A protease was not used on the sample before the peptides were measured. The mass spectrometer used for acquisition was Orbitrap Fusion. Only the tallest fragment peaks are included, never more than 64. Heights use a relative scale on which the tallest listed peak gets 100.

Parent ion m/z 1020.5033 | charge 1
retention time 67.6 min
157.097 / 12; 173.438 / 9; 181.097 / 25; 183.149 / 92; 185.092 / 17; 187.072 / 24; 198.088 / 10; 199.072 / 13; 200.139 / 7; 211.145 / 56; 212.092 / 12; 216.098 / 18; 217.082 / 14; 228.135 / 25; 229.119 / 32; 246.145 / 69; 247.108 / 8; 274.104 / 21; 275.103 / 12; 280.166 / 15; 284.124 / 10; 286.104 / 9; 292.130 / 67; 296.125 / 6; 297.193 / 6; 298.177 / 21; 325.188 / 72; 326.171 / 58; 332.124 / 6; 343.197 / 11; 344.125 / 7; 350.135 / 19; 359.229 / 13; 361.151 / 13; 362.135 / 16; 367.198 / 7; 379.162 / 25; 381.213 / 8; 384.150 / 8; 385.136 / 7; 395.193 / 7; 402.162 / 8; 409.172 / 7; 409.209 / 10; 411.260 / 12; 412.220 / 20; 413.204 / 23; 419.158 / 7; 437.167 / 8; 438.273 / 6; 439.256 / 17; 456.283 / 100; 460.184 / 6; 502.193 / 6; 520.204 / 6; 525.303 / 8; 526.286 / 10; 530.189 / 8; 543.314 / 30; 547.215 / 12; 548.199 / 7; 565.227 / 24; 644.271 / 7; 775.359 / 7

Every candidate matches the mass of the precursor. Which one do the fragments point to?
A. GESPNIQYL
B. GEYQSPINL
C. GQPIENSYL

GEYQSPINL, labeled B. Matched ions (b and y): 2 for A, 8 for B and 0 for C.

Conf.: confident, 99%
Labelled peaks:
y2	246.145
y3	359.229
y4	456.283
y5	543.314
b2	187.072
b3	350.135
b5	565.227
b7	775.359
y2-18	228.135
y4-18	438.273
y4-17	439.256
y5-18	525.303
y5-17	526.286
b4-18	460.184
b5-18	547.215
b5-17	548.199
b6-18	644.271
internal SPI-18	280.166
internal SPI	298.177
internal PIN	325.188
internal YQS-18	361.151
internal YQS	379.162
internal SPIN	412.220